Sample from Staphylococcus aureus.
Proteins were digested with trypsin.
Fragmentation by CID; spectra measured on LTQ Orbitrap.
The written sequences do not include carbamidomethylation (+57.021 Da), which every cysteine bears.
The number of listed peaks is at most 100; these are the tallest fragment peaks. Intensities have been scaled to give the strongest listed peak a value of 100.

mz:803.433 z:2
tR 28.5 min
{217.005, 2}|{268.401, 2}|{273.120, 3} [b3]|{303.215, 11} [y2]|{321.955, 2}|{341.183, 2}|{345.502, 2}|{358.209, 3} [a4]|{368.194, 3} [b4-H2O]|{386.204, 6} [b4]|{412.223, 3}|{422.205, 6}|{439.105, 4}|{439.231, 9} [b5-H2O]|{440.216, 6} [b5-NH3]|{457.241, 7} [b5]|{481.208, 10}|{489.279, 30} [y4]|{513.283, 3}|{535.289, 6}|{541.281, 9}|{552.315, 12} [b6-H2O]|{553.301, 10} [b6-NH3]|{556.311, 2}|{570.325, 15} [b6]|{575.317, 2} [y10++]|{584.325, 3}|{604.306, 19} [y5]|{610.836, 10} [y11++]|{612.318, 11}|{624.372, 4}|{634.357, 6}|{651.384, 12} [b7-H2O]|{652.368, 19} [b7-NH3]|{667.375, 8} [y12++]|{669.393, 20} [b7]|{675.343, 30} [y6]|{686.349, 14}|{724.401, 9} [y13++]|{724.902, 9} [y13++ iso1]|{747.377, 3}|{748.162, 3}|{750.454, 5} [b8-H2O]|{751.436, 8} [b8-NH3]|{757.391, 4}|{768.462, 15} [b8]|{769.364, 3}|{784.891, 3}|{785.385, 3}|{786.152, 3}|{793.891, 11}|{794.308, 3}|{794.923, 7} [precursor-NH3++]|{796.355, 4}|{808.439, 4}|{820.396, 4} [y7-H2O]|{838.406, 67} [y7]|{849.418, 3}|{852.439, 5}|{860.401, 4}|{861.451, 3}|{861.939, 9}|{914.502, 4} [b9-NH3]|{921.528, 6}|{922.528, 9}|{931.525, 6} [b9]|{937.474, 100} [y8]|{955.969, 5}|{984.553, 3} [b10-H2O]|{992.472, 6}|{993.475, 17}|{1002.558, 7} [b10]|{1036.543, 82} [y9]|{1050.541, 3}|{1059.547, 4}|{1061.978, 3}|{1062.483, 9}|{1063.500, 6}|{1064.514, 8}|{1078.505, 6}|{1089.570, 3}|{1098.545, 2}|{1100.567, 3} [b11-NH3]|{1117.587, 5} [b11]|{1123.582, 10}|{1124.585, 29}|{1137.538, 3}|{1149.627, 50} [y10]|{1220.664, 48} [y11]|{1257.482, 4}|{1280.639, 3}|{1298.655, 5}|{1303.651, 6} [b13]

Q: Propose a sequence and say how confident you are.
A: SANIALVVYADGEKR
Probability: 99%

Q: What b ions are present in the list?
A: b3, b4, b5, b6, b7, b8, b9, b10, b11 and b13.

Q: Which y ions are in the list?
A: y2, y4, y5, y6, y7, y8, y9, y10, y11, y12 and y13.

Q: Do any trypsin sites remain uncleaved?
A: Number missed: 1, directly after K14.

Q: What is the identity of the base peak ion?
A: That's y8 at m/z 937.474, in other words the last 8 residues (VYADGEKR), charge 1+.